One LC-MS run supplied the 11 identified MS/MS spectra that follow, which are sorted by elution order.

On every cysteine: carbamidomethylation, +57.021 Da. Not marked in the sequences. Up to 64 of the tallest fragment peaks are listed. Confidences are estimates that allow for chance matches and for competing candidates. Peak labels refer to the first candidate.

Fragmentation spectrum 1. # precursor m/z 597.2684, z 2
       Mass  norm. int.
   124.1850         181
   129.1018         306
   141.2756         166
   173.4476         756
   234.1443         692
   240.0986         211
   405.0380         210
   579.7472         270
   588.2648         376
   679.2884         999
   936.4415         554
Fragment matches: 129.1018 is y1-H2O, 234.1443 is y2, 240.0986 is b2-H2O, 588.2648 is prec-H2O²⁺, 679.2884 is y7, 936.4415 is y9
Best candidate: EQEKGEGSDSK
Certainty: 0.90
Close rivals: none in contention
PTMs: none
Error: +1.2 ppm
Residues the ladder does not order: E1-Q2, E3-K4, G5-D9, S10-K11

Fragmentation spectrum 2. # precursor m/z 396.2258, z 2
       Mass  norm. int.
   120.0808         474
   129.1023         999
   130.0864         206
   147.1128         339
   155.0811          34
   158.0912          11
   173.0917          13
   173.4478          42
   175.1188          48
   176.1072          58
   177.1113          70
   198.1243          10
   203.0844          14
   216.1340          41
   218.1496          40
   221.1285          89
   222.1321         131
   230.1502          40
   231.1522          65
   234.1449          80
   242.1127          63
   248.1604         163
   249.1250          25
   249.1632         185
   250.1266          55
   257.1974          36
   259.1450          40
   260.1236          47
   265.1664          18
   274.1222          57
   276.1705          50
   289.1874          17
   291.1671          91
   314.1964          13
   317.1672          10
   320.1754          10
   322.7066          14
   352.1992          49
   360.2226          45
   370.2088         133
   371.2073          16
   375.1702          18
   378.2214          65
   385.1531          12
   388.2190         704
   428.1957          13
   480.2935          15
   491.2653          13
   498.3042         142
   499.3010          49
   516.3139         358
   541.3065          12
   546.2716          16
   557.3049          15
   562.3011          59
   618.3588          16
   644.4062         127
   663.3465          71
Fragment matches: 129.1023 is y1-H2O, 130.0864 is y1-NH3, 147.1128 is y1, 218.1496 is y2, 230.1502 is b2, 289.1874 is y3, 360.2226 is y4, 491.2653 is y5, 562.3011 is y6, 663.3465 is y7
Best candidate: KTAMAAAK
Certainty: 0.90
Close rivals: none in contention
PTMs: none
Error: -0.1 ppm
Residues the ladder does not order: none

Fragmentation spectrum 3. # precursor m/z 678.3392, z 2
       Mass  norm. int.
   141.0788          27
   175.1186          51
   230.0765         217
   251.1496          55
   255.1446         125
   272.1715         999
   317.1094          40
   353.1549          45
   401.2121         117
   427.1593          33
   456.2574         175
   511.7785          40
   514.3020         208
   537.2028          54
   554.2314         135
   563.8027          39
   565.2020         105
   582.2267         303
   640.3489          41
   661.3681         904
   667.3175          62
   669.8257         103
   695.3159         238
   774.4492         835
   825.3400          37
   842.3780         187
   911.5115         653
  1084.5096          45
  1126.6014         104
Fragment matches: 175.1186 is y1, 230.0765 is b2, 251.1496 is internal-HL, 255.1446 is y2-NH3, 272.1715 is y2, 317.1094 is b3, 353.1549 is internal-SQH, 401.2121 is y3, 427.1593 is b4-H2O, 456.2574 is y7²⁺, 511.7785 is y8-NH3²⁺, 514.3020 is y4, 554.2314 is a5, 563.8027 is y9²⁺, 565.2020 is b5-NH3, 582.2267 is b5, 661.3681 is y5, 667.3175 is a6, 669.8257 is prec-NH3²⁺, 695.3159 is b6, 774.4492 is y6, 842.3780 is b7, 911.5115 is y7, 1084.5096 is b9, 1126.6014 is y9
Best candidate: NDSQHLFIEPR
Certainty: 0.99
Close rivals: none in contention
PTMs: none
Error: +0.7 ppm
Residues the ladder does not order: N1-D2

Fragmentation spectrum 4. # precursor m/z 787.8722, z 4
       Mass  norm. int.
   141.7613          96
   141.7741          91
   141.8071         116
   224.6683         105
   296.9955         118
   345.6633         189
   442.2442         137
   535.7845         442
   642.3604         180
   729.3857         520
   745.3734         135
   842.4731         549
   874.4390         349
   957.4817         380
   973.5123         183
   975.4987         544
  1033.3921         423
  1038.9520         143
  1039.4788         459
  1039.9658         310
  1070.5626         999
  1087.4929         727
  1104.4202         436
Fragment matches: 345.6633 is b7²⁺, 442.2442 is y4, 535.7845 is y10²⁺, 642.3604 is y6, 729.3857 is y7, 842.4731 is y8, 874.4390 is b9, 957.4817 is b10-H2O, 973.5123 is y9, 975.4987 is b10, 1038.9520 is y20²⁺, 1039.9658 is b21²⁺, 1070.5626 is y10, 1087.4929 is y21²⁺
Best candidate: SPHSPSPIATPPSQSSSCSDAPMLSTVHSAK
Certainty: 0.90
Close rivals: none in contention
PTMs: only the fixed ones
Error: -0.1 ppm
Residues the ladder does not order: S1-P7, I8-A9, P12-A21, T26-V27, H28-K31

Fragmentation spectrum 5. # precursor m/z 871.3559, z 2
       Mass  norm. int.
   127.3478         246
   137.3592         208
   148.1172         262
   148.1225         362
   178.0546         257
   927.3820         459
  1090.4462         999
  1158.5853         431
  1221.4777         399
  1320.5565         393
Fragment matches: 927.3820 is y8, 1090.4462 is y9, 1221.4777 is y10, 1320.5565 is y11
Best candidate: EYEVMYSSSCETTR
Certainty: 0.90
Close rivals: none in contention
PTMs: only the fixed ones
Error: +0.1 ppm
Residues the ladder does not order: E1-E3, S7-R14

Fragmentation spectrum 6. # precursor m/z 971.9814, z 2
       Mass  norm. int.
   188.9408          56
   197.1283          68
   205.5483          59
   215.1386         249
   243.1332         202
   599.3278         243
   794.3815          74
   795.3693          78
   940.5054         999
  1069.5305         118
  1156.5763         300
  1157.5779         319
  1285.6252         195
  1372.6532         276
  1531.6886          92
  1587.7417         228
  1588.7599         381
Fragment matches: 215.1386 is a2, 243.1332 is b2, 599.3278 is y5, 794.3815 is y15²⁺, 940.5054 is y8, 1069.5305 is y9, 1156.5763 is y10, 1157.5779 is y10 iso1, 1285.6252 is y11, 1372.6532 is y12, 1587.7417 is y15
Best candidate: EIIGGTSESEPMLSHTVR
Certainty: 0.90
Close rivals: none in contention
PTMs: none
Error: +0.9 ppm
Residues the ladder does not order: E1-I2, G4-T6, P11-L13, S14-R18

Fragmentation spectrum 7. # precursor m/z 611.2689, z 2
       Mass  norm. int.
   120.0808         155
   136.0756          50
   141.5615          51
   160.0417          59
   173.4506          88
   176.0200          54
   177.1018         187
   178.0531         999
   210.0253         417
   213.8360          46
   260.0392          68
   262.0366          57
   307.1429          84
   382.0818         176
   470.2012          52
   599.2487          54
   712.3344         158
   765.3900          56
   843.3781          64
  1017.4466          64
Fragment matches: 120.0808 is imm(F), 136.0756 is imm(Y), 177.1018 is a2, 307.1429 is y2, 470.2012 is y3, 599.2487 is y4, 712.3344 is y5, 843.3781 is y6, 1017.4466 is y8
Best candidate: GFSSMLEYCK
Certainty: 0.99
Close rivals: none in contention
PTMs: only the fixed ones
Error: +2.2 ppm
Residues the ladder does not order: G1-F2, C9-K10

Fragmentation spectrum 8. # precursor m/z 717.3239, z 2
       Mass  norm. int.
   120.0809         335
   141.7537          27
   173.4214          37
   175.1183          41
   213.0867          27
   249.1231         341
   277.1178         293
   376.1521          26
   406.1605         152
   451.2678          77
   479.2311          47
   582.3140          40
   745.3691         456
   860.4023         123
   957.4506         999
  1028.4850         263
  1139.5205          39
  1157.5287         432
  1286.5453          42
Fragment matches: 120.0809 is imm(F), 175.1183 is y1, 213.0867 is internal-PD, 249.1231 is a2, 277.1178 is b2, 376.1521 is internal-PDY, 406.1605 is b3, 451.2678 is y3, 479.2311 is y7²⁺, 745.3691 is y5, 860.4023 is y6, 957.4506 is y7, 1028.4850 is y8, 1139.5205 is y9-H2O, 1157.5287 is y9
Best candidate: FEEAPDYMYLR
Certainty: 0.99
Close rivals: none in contention
PTMs: none
Error: -0.0 ppm
Residues the ladder does not order: F1-E2, Y7-M8, Y9-L10

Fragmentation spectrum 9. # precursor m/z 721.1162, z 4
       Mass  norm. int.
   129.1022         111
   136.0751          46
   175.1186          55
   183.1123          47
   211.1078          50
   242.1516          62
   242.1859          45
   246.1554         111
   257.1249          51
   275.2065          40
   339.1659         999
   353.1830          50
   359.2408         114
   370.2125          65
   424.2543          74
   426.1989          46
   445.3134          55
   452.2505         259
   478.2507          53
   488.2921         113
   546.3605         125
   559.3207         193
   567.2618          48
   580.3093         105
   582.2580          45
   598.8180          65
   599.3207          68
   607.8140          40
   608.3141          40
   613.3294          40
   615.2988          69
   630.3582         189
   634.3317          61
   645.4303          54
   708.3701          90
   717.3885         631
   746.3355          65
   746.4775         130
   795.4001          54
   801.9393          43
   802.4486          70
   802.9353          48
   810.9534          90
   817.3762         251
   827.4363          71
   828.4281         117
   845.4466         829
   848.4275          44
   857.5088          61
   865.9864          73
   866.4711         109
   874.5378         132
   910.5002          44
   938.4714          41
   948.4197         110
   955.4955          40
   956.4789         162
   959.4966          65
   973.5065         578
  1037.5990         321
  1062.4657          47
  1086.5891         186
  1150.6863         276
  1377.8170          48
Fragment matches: 129.1022 is y1-H2O, 136.0751 is imm(Y), 242.1859 is b2, 275.2065 is y2, 445.3134 is y4, 546.3605 is y5, 615.2988 is b5, 645.4303 is y6, 746.3355 is b6, 746.4775 is y7, 801.9393 is y14-H2O²⁺, 810.9534 is y14²⁺, 817.3762 is b7, 857.5088 is y8-NH3, 865.9864 is y15-H2O²⁺, 866.4711 is y15-NH3²⁺, 874.5378 is y8, 910.5002 is y16²⁺, 948.4197 is b8, 1037.5990 is y9, 1062.4657 is b9, 1150.6863 is y10, 1377.8170 is y12
Best candidate: LKEEDMAMNAQQDNILYQTVTGLKK
Certainty: 0.99
Close rivals: none in contention
PTMs: none
Error: -0.2 ppm
Residues the ladder does not order: L1-K2, E3-D5, A10-Q11, Q12-D13, N14-I15, G22-L23

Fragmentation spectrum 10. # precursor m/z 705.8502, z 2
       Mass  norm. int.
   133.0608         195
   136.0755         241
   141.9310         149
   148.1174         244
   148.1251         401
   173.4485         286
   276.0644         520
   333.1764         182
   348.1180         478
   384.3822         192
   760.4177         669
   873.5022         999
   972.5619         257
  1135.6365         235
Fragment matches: 136.0755 is imm(Y), 276.0644 is b2, 333.1764 is y3, 760.4177 is y7, 873.5022 is y8, 972.5619 is y9, 1135.6365 is y10
Best candidate: DCYVLSQLVGEK
Certainty: 0.90
Close rivals: none in contention
PTMs: only the fixed ones
Error: -0.2 ppm
Residues the ladder does not order: D1-C2, S6-V9, G10-K12

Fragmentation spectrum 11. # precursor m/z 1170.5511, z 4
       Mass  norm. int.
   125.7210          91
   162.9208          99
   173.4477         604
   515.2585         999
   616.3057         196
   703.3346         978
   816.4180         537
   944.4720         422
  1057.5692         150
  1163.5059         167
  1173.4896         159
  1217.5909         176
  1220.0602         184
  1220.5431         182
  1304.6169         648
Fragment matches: 515.2585 is y4, 616.3057 is y5, 703.3346 is y6, 816.4180 is y7, 944.4720 is y8, 1057.5692 is y9, 1163.5059 is b19²⁺, 1173.4896 is b10, 1217.5909 is y10, 1220.0602 is b20²⁺, 1304.6169 is y11
Best candidate: EWGNKPSDCVPYKDEELYDLPAPCTPLSLSCLQLSTPENR
Certainty: 0.90
Close rivals: none in contention
PTMs: only the fixed ones
Error: +1.9 ppm
Residues the ladder does not order: E1-V10, P11-D19, P21-L29, P37-R40

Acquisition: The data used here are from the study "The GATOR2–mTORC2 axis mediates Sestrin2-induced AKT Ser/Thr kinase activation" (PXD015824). organism=Homo sapiens. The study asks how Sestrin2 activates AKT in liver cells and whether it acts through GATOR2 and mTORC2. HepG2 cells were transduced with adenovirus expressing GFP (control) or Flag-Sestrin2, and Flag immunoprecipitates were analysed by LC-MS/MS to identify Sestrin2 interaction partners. Recorded for this sample: strain: HepG2; material: cell lysate; extract: anti-Flag pull-down; time: 24 h after adenovirus. Proteins were proteolysed with trypsin. MS/MS on Orbitrap Fusion, fragmentation by HCD.